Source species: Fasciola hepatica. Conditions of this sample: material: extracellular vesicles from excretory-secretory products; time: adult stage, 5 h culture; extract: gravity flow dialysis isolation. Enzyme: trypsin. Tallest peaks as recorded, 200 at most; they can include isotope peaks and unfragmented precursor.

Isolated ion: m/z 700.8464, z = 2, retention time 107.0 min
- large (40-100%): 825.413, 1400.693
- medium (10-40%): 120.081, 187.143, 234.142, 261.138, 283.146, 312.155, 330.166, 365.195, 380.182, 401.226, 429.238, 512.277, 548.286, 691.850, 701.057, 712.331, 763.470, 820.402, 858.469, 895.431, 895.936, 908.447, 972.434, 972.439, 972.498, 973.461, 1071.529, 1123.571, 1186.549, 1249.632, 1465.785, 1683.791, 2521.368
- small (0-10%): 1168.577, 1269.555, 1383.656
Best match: LTDVM[Oxidation]LEAFMSK (0.99)
PTMs: oxidation on M5 | Chemical formula: C61H101N13O20S2 | Calculated mass: 1399.6727 Da | Explained intensity: 41% | Bonds covered: 6 of 11 | Protein match: Lysosome-associated membrane glycoprotein (D915_004818, A0A4E0RDE9) | Position in protein: 125-136 | Neutral mass: 1399.678 Da | Order not shown by the fragments: L1-T2, E7-M10, S11-K12
Fragment assignments:
120.081 → imm. F
187.143 → a2+
234.142 → y2+
312.155 → b3-H2O+
330.166 → b3+
429.238 → b4+
691.850 → precursor-H2O++
712.331 → y6+
825.413 → y7+
908.447 → y8-CH4SO+
972.439 → y8+
972.498 → b9-CH4SO+
1071.529 → y9+
1186.549 → y10+